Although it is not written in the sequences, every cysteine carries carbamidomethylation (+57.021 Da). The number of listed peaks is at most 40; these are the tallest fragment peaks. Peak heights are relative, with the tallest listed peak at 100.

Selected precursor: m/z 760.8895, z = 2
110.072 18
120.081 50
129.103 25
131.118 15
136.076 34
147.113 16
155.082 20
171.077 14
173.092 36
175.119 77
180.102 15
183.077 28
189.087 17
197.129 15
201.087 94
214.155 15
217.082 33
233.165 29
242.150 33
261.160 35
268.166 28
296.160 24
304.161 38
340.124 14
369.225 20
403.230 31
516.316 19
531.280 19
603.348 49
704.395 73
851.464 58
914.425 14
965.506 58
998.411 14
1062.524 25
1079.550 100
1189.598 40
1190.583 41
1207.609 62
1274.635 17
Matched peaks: 1079.550 [y9], 201.087 [b2], 175.119 [y1], 704.395 [y6], 1207.609 [y10], 851.464 [y7], 965.506 [y8], 120.081 [immonium F], 603.348 [y5], 1190.583 [y10-NH3], 1189.598 [y10-H2O], 304.161 [y2], 173.092 [a2], 242.150 [int(IQ)], 403.230 [y3], 183.077 [b2-H2O], 1062.524 [y9-NH3], 296.160 [b3-H2O], 516.316 [y4], 189.087 [int(TS)], 214.155 [int(IQ-CO)], 171.077 [int(TS-H2O)]
ID: EAIQNNFTSLVER [secure, 99%]
Modified residues: none | Formula: C65H105N19O23 | Precursor error: +0.9 ppm | Observed mass: 1519.764 Da | Order not shown by the fragments: E1-A2

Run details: Species in the dataset: Spodoptera frugiperda and Trichoplusia ni. Proteogenomic resource study building genome assemblies and gene predictions for the insect cell lines Sf21 (Spodoptera frugiperda) and High Five (Trichoplusia ni). Deep proteomes of each cell line were acquired to validate predicted genes; there is no experimental treatment. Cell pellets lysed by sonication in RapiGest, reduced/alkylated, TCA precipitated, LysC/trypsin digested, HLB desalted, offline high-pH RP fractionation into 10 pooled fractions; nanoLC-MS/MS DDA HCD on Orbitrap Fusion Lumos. The sample: strain: Sf21; material: cells; extract: tryptic peptides, high pH reversed-phase prefractionated; method: MaxQuant Andromeda peak list, HCD FTMS. Protein digestion was performed with trypsin. The peak lists were processed by MaxQuant, which moves fragments of known charge to their 1+ m/z.